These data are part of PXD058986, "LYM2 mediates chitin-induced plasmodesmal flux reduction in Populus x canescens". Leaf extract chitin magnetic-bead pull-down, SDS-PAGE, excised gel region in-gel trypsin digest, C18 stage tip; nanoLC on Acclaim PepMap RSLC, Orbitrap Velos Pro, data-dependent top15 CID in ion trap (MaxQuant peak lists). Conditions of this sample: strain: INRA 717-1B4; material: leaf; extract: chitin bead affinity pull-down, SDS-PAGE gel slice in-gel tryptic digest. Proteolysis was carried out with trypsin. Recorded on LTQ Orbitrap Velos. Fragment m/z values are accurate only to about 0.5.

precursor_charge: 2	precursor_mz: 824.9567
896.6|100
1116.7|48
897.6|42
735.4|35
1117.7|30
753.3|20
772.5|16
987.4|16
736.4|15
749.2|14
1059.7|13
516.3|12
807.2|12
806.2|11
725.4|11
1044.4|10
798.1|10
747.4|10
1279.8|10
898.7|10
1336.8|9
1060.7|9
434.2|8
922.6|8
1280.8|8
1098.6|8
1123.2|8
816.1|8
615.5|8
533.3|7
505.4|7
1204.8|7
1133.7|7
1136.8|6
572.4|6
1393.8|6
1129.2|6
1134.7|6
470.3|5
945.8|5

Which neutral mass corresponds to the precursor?
Neutral mass: 1647.899 Da; formula: (m/z − 1.00728) × 2.

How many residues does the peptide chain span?
Peptide length = 17 residues.

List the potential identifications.
VGVGGYGYPALVALNAK (confident)

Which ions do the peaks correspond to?
505.4 a6, 516.3 y5, 533.3 b6, 572.4 b7-18, 615.5 y6, 725.4 a8, 735.4 b8-18, 736.4 b8-18 iso1, 816.1 precursor-18^2+, 896.6 y9, 897.6 y9 iso1, 1059.7 y10, 1060.7 y10 iso1, 1116.7 y11, 1117.7 y11 iso1, 1133.7 b12, 1134.7 b12 iso1, 1204.8 b13, 1279.8 y12, 1280.8 y12 iso1, 1336.8 y13, 1393.8 y14